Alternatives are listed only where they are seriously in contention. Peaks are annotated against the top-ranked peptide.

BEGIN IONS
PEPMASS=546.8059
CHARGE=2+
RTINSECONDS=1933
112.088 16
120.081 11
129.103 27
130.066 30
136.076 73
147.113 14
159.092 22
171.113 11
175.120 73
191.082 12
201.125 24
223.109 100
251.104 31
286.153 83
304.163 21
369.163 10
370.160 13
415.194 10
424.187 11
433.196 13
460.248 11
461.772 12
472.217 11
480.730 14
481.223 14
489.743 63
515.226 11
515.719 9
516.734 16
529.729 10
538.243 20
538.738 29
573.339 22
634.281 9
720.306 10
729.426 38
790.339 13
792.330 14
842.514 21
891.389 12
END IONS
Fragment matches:
147.11  y1
460.25  y4
573.34  y5
729.43  y7
842.51  y8
251.10  b2
129.10  y1-H2O
201.13  y2-NH3
223.11  a2
136.08  imm Y
Top hit: SYLGVINQAK
Probability correct: 0.99
Mods: none | Chemical formula: C49H81N13O15 | Calculated mass: 1091.5975 Da | Matched intensity: 37% | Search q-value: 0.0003 | Precursor neutral mass: 1091.597 Da | Residues the ladder does not order: S1-Y2, G4-V5, N7-A9

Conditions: Proteins were cut into peptides with trypsin. MS2 fragmentation method: HCD.